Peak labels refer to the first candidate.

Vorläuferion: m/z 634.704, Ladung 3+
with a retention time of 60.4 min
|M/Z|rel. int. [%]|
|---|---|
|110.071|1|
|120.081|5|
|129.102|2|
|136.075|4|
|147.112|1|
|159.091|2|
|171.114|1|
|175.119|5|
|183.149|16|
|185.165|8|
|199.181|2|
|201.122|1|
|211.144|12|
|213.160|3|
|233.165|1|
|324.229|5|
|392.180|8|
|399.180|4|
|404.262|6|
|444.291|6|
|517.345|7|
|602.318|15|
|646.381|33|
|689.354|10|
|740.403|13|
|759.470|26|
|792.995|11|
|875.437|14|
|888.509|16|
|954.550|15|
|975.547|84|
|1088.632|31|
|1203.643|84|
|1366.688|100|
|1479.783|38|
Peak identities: y1 +R 175.119 | y3 +TK 404.262 | y4 +L 517.345 | y5 +E 646.381 | y6 +L 759.470 | y7 +E 888.509 | y8 +S 975.547 | y9 +L 1088.632 | y10 +D 1203.643 | y12 +LY 1479.783 | y12++ 740.403 | b2 +VI 213.160 | a2 185.165 | internal IP-CO 183.149 | internal LS 201.122 | internal IP 211.144 | internal IPI 324.229 | internal LYD 392.180 | internal PILYD 602.318 | Y immonium 136.075
Assignment: VIPILYDLSELELTKR (firm)
Explained intensity: 71%

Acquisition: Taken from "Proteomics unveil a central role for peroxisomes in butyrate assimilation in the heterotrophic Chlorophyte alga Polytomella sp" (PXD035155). Sample from Polytomella sp. SAG 198.80. Sample conditions: strain: SAG 198.80; material: cells; medium: HBP medium with butyrate (1 gC/L); time: exponential growth phase. Digestion protease: trypsin. The data come from Q Exactive HF.